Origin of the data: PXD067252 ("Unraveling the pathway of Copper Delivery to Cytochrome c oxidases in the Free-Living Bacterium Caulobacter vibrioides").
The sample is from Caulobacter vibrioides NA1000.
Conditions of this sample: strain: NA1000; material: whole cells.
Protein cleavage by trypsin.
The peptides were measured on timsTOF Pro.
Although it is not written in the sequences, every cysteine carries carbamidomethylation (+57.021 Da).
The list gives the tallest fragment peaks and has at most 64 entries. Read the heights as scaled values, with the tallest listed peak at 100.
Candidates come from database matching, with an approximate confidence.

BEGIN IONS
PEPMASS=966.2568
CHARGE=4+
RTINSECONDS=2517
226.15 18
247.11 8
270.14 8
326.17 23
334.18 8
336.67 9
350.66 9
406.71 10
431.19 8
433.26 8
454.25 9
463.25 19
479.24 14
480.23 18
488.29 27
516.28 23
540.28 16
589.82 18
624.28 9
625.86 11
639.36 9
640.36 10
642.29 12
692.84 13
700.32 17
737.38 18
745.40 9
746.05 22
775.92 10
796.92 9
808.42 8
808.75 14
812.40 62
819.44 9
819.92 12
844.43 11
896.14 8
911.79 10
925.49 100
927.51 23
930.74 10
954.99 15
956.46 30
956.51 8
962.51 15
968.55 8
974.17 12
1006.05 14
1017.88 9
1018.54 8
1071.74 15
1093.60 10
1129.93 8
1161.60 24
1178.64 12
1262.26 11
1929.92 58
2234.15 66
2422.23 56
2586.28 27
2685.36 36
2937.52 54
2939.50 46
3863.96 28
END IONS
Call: AGHVNYGIIPGVVYTSPEVATVGKTEDELKAEGVAYK
Confidence in the match: 90%
Competing matches: none found
Chemical formula: C174H273N43O56 | Monoisotopic mass: 3860.9836 Da | Precursor mass error: +3.7 ppm | Explained intensity: 48% | Bonds covered: 12 of 36 | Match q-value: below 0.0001 | From protein: Dihydrolipoyl dehydrogenase (CCNA_00346, A0A0H3C3C8) | Observed mass: 3860.998 Da | Order not shown by the fragments: A1-N5, G7-I8, P10-G11, T15-S16, P17-V19, A20-V22, G23-K30, A31-K37
Peak annotations: int(PEV) 326.17, int(YGI) 334.18, b8(2+) 406.71, b9-H2O(2+) 454.25, b9(2+) 463.25, b5 479.24, int(PGVVY) 516.28, b11(2+) 540.28, b12(2+) 589.82, b6-H2O 624.28, b13(2+) 639.36, b6 642.29, y7 737.38, y21(3+) 745.40, b8 812.40, y15(2+) 819.44, b9 925.49, y18(2+) 954.99, b12-NH3 1161.60, b12 1178.64, y21 2234.15, y23 2422.23, y28 2937.52